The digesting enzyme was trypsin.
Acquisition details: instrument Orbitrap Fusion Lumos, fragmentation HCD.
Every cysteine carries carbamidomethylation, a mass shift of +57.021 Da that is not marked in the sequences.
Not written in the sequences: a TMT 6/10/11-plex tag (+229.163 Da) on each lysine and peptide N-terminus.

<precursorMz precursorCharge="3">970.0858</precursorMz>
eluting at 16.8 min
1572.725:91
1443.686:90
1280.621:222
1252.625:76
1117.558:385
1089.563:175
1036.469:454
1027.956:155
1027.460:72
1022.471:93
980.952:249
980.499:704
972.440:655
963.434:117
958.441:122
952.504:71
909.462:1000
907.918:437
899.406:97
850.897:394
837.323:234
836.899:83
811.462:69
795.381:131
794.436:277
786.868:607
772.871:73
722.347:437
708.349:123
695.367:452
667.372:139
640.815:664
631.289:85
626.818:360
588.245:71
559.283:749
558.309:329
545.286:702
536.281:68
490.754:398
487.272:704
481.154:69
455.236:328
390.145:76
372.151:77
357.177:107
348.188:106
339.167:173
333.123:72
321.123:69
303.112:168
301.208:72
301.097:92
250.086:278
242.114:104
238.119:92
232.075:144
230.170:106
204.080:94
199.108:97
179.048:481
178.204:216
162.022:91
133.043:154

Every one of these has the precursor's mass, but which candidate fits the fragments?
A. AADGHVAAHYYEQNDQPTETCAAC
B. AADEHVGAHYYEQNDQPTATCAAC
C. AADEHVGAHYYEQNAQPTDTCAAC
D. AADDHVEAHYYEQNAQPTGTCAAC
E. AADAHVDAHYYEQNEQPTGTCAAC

Best fit: E

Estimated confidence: confident, 99%
Fragment annotation: 133.043 [imm. C(cam)], 179.048 [y1+], 199.108 [int. PT], 230.170 [tag ion], 232.075 [y2-H2O+], 250.086 [y2+], 301.208 [b1+], 303.112 [y3-H2O+], 321.123 [y3+], 333.123 [int. TCA], 348.188 [b5++], 357.177 [int. PTGT], 372.151 [int. EQN], 390.145 [int. GTCA], 455.236 [b7++], 481.154 [y4+], 487.272 [b3+], 490.754 [b8++], 558.309 [b4+], 559.283 [b9++], 588.245 [int. PTGTCA], 640.815 [b10++], 667.372 [a5+], 695.367 [b5+], 722.347 [b11++], 786.868 [b12++], 794.436 [b6+], 837.323 [y8+], 850.897 [b13++], 899.406 [b14-NH3++], 907.918 [b14++], 909.462 [b7+], 952.504 [a8+], 963.434 [b15-H2O++], 972.440 [b15++], 980.499 [b8+], 1027.460 [b16-H2O++], 1027.956 [b16-NH3++], 1036.469 [b16++], 1089.563 [a9+], 1117.558 [b9+], 1252.625 [a10+], 1280.621 [b10+], 1443.686 [b11+], 1572.725 [b12+]